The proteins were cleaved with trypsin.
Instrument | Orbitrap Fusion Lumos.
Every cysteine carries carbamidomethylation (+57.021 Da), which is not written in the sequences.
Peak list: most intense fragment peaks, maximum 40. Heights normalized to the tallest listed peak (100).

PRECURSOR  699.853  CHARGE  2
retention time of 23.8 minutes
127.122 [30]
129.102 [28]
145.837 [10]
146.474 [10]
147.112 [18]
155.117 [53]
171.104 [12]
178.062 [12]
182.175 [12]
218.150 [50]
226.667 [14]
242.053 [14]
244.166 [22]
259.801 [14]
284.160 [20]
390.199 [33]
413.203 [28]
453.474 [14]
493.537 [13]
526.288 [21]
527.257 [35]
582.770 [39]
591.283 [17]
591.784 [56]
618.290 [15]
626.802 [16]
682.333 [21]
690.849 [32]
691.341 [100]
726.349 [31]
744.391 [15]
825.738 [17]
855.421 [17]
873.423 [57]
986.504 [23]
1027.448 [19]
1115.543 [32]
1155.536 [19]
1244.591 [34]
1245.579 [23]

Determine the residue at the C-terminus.
Lysine, written K.

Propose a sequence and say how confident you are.
(+26)-KEEIFAQHGDAK
Posterior probability: 90%
Runners-up: n/a

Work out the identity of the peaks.
147.112: y1+ +K; 218.150: y2+ +A; 390.199: y4+ +GD; 527.257: y5+ +H; 726.349: y7+ +AQ; 873.423: y8+ +F; 986.504: y9+ +I; 1115.543: y10+ +E; 1244.591: y11+ +E; 155.117: b1+ +(+26)-K; 284.160: b2+ +E; 413.203: b3+ +E; 526.288: b4+ +I; 744.391: b6+ +FA; 591.283: b10++; 626.802: b11++ +A; 129.102: y1-H2O+; 855.421: b7-NH3+; 582.770: b10-NH3++; 618.290: b11-NH3++; 127.122: a1+; 690.849: precursor-H2O++; 691.341: precursor-NH3++

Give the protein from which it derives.
Small ribosomal subunit protein uS15 (rpsO, A5FJZ2), residues 8 to 19.

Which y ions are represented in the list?
y1, y2, y4, y5, y7, y8, y9, y10 and y11.